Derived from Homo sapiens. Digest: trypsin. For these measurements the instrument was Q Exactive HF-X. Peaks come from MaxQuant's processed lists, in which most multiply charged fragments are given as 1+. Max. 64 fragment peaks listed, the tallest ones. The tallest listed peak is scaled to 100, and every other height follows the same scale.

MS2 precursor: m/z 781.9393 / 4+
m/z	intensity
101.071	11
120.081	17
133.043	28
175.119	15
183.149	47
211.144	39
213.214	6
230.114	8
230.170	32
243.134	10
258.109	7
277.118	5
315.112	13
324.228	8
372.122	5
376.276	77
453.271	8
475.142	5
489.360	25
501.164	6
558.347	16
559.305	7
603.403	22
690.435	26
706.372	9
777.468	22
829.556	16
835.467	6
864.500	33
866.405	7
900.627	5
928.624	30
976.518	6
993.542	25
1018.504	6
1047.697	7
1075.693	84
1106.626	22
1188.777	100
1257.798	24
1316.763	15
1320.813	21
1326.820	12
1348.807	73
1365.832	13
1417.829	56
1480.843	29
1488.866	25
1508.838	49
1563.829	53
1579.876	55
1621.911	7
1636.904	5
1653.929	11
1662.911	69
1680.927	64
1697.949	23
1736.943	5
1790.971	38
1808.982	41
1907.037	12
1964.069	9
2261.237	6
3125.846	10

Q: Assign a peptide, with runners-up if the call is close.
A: [TMT6plex]-K[TMT6plex]LEVFLC[Carbamidomethyl]C[Carbamidomethyl]ATQPIIESSSNIK[TMT6plex]
Confidence: confident, 99%

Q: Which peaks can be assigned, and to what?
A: 101.071 (Imm-Q); 120.081 (Imm-F); 133.043 (Imm-C(cam)); 183.149 (int PI-CO); 211.144 (int PI); 230.114 (int TQ); 230.170 (tag ion); 243.134 (int LE); 324.228 (int PII); 376.276 (y1); 453.271 (int PIIE); 489.360 (y2); 603.403 (y3); 690.435 (y4); 777.468 (y5); 829.556 (b3); 864.500 (y6); 900.627 (a4); 928.624 (b4); 976.518 (y7-NH3); 993.542 (y7); 1047.697 (a5); 1075.693 (b5); 1106.626 (y8); 1188.777 (b6); 1316.763 (y10); 1320.813 (a7); 1348.807 (b7); 1480.843 (a8); 1508.838 (b8); 1579.876 (b9); 1662.911 (b10-H2O); 1680.927 (b10); 1790.971 (b11-H2O); 1808.982 (b11); 2261.237 (b15)

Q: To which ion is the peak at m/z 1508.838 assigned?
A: Peak at m/z 1508.838, assigned b8: the first 8 residues (KLEVFLCC), charge 1+.